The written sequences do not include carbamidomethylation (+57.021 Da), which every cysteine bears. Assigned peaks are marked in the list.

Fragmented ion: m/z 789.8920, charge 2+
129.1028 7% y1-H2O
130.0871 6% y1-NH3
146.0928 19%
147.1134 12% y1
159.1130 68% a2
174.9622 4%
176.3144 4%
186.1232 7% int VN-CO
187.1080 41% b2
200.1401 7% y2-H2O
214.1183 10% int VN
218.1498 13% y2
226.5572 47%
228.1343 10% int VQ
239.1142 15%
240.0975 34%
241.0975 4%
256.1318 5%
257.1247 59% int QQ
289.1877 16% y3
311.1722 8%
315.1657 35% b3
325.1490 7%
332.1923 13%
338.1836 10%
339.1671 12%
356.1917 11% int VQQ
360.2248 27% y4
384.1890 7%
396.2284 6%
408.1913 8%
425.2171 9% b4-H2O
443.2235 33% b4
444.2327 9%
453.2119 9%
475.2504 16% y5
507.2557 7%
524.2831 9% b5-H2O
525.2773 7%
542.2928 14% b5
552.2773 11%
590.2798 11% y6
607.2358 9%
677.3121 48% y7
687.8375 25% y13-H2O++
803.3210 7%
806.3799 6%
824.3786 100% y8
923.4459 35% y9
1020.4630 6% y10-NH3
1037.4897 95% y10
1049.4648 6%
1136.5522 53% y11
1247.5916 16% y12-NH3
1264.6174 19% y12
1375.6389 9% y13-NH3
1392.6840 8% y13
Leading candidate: SVQQVNVFSDDAAAK
Estimated probability: 99%
Modifications: none | Formula: C67H107N19O25 | Theoretical neutral mass: 1577.7686 Da | Precursor error: +0.6 ppm | Share of listed intensity explained: 75% | Backbone bonds with an ion: 13 of 14 | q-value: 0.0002 | From protein: ClpP/crotonase (FOMPIDRAFT_1117410, S8ED20) | Precursor neutral mass: 1577.769 Da | Order taken from the database: S1-V2

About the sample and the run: Sample from Fomitopsis pinicola. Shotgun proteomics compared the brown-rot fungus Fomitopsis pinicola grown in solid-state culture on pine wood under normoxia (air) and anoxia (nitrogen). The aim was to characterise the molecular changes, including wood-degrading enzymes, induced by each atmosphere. The proteins underwent trypsin digestion. The instrument was Orbitrap Exploris 480.